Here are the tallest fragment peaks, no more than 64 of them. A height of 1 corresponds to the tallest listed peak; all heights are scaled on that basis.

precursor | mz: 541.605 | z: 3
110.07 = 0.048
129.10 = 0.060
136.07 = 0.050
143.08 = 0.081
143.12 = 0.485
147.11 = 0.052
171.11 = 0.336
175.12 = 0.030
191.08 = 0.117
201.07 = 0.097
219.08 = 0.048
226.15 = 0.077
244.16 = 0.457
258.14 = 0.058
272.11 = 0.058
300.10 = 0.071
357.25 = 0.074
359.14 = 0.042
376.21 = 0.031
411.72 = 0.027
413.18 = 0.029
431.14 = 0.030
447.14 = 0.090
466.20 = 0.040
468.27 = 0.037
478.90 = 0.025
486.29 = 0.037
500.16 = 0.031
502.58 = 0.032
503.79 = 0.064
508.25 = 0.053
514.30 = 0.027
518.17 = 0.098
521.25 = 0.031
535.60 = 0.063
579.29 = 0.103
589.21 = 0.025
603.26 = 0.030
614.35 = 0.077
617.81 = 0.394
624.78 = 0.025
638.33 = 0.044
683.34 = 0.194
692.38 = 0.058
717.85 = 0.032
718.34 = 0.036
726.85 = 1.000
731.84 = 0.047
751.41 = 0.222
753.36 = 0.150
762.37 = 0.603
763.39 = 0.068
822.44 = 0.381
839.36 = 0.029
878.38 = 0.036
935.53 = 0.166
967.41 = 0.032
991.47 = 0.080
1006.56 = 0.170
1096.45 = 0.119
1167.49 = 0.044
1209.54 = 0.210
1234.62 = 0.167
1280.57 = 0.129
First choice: VASMC(nem)AIAHQELPK
Certainty: 99%
PTMs: N-ethylmaleimide on C5 | Elemental formula: C70H115N19O21S2 | Theoretical neutral mass: 1621.7956 Da | Share of listed intensity explained: 82% | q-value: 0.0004 | Residues the ladder does not order: none
Fragment annotation:
ion	m/z
y_12²⁺	726.85
y_13²⁺	762.37
a_2	143.12
y_2	244.16
y_10²⁺	617.81
y_7	822.44
b_2	171.11
y_6	751.41
y_11²⁺	683.34
y_9	1006.56
y_10	1234.62
y_8	935.53
y_13-H2O²⁺	753.36
SM-CO internal	191.08
ASMC(nem) internal	518.17
SM-H2O internal	201.07
SMC(nem) internal	447.14
y_5	614.35
y_2-H2O	226.15
y_3	357.25
C(nem)A internal	300.10
y_9²⁺	503.79
p-H2O³⁺	535.60
y_1-H2O	129.10
C(nem)A-CO internal	272.11
b_3	258.14
HQEL internal	508.25
y_1	147.11
H immonium	110.07
SM internal	219.08
AHQE internal	466.20
y_8²⁺	468.27
y_4	486.29
y_12-NH3²⁺	718.34
y_12-H2O²⁺	717.85
y_6²⁺	376.21
MC(nem)A internal	431.14
C(nem)AI internal	413.18
y_7²⁺	411.72
b_11-H2O²⁺	624.78

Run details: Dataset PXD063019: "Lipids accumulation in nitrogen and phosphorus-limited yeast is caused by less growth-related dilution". Species in the dataset: Yarrowia lipolytica and Rhodotorula toruloides. Recorded for this sample: strain: IFO0880; material: cells; method: label-free data-dependent acquisition, Orbitrap Fusion Lumos. Digested with trypsin. Fragmented using HCD.